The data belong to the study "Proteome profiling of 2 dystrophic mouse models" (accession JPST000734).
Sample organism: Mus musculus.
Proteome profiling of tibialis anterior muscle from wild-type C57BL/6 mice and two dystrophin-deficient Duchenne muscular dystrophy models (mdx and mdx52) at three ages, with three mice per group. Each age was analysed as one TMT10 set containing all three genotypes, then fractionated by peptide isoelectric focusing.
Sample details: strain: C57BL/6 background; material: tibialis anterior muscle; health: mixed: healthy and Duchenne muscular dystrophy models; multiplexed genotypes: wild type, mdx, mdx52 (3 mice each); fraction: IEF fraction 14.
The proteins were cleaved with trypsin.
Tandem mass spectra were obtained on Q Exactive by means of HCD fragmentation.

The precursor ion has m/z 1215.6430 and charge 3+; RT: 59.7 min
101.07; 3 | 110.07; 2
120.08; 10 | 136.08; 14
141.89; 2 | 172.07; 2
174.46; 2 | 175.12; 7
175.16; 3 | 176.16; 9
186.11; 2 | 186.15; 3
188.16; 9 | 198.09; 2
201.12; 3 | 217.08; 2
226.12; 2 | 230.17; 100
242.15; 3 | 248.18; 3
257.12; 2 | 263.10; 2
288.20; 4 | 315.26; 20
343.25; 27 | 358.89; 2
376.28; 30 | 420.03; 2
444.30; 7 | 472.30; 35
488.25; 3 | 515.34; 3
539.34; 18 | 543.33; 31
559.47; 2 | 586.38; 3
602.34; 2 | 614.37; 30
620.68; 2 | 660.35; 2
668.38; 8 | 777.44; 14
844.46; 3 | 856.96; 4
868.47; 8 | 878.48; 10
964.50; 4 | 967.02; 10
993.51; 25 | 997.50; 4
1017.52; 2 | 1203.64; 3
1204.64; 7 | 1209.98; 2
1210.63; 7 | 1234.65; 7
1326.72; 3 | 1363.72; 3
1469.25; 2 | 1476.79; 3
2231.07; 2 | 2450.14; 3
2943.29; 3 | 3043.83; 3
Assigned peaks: 376.28 [y1+ +K[TMT6plex]]; 539.34 [y2+ +Y]; 668.38 [y3+ +E]; 868.47 [y5+ +AE]; 997.50 [y6+ +E]; 964.50 [y12++]; 1326.72 [y18++]; 343.25 [b1+ +[TMT6plex]-L]; 472.30 [b2+ +E]; 543.33 [b3+ +A]; 614.37 [b4+ +A]; 777.44 [b5+ +Y]; 878.48 [b6+ +T]; 993.51 [b7+ +D]; 1234.65 [b9+ +LQ]; 1203.64 [b17++]; 315.26 [a1+]; 444.30 [a2+]; 515.34 [a3+]; 586.38 [a4+]; 1209.98 [p-NH3+++]; 217.08 [internal-TD]; 242.15 [internal-LQ]; 257.12 [internal-QQ]; 602.34 [internal-EK[TMT6plex]D]; 101.07 [immonium Q]; 136.08 [immonium Y]; 230.17 [cleaved tag]
Assignment: [TMT6plex]-LEAAYTDLQQILESEK[TMT6plex]DLEEAEEYK[TMT6plex] 99%
Mods: a TMT 6/10/11-plex tag on the N-terminus, a TMT 6/10/11-plex tag on K16 and a TMT 6/10/11-plex tag on K25
Elemental formula: C153[13C]12H261N32[15N]3O56
Calculated monoisotopic mass: 3643.8965 Da
Mass error: +2.9 ppm
Share of listed intensity explained: 76%
Bonds covered: 15 of 24
Source protein: Tubulin-specific chaperone A (Tbca, P48428)
Residues: 71-95
Neutral mass: 3643.907 Da
Residues whose order the peaks leave open: L8-Q9, Q10-E13, S14-D17, L18-E19, A21-E22